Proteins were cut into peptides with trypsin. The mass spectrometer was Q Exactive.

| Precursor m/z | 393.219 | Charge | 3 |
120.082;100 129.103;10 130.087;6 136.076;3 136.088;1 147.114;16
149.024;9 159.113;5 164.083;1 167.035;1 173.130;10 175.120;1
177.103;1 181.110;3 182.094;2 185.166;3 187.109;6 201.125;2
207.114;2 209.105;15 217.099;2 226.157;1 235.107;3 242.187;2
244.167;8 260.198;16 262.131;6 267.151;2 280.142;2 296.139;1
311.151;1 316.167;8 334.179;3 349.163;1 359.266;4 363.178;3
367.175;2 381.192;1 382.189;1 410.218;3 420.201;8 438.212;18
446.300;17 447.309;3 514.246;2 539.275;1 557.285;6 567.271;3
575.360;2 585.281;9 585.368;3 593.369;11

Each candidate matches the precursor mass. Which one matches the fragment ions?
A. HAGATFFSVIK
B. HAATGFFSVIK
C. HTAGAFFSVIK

B - HAATGFFSVIK. Ion types: b and y; matched: 8 for A, 10 for B and 8 for C.

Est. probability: 99%
Assignments: Imm-F at 120.082, y_1-H2O at 129.103, y_1-NH3 at 130.087, y_1 at 147.114, internal-SV-CO at 159.113, a_2 at 181.110, b_4-H2O++ at 182.094, internal-SV at 187.109, internal-FS-CO at 207.114, b_2 at 209.105, internal-FS-H2O at 217.099, internal-FS at 235.107, y_2-H2O at 242.187, y_2 at 260.198, b_3-H2O at 262.131, b_3 at 280.142, internal-FSV-H2O at 316.167, internal-FSV at 334.179, y_3 at 359.266, b_4-H2O at 363.178, b_4 at 381.192, a_5 at 410.218, b_5-H2O at 420.201, b_5 at 438.212, y_4 at 446.300, a_6 at 557.285, b_6-H2O at 567.271, y_5-H2O at 575.360, b_6 at 585.281, y_5 at 593.369